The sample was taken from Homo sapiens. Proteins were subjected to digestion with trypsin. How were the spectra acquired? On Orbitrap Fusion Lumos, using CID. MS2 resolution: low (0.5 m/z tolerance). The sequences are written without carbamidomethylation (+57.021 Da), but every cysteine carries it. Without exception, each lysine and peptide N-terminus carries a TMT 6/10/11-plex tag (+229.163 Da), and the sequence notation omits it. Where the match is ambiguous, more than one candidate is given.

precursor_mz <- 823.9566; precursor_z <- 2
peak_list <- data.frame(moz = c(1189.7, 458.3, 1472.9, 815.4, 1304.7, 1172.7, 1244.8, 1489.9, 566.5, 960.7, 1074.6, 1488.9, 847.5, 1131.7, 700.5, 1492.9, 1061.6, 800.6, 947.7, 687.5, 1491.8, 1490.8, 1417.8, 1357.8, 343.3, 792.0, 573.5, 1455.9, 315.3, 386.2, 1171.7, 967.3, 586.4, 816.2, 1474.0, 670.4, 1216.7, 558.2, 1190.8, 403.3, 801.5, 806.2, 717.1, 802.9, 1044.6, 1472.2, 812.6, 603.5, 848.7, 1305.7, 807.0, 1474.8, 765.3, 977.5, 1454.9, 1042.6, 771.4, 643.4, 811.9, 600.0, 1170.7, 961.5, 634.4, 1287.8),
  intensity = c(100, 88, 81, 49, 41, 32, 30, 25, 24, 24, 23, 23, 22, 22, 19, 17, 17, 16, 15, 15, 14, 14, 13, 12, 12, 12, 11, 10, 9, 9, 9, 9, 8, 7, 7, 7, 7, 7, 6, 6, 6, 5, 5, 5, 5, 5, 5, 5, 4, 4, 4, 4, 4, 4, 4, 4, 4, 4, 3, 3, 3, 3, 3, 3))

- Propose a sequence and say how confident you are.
  LDQNFLNGIIDR
Reliability: 99%

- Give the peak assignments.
  315.3	a1
343.3	b1
386.2	y3-17
403.3	y3
458.3	b2
573.5	y5
670.4	y6-17
687.5	y6
700.5	b4
800.6	y7
801.5	y7 isotope
815.4	precursor-18^2
847.5	b5
947.7	y8
960.7	b6
961.5	b6 isotope
1044.6	y9-17
1061.6	y9
1074.6	b7
1131.7	b8
1171.7	y10-18
1172.7	y10-17
1189.7	y10
1190.8	y10 isotope
1216.7	a9
1244.8	b9
1287.8	y11-17
1304.7	y11
1305.7	y11 isotope
1357.8	b10
1454.9	b11-18
1455.9	b11-17
1472.9	b11
1474.0	b11 isotope

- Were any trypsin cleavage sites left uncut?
  No, none.

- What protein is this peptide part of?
  tRNA (guanosine(18)-2'-O)-methyltransferase TARBP1 (TARBP1, Q13395), residues 1183 to 1194.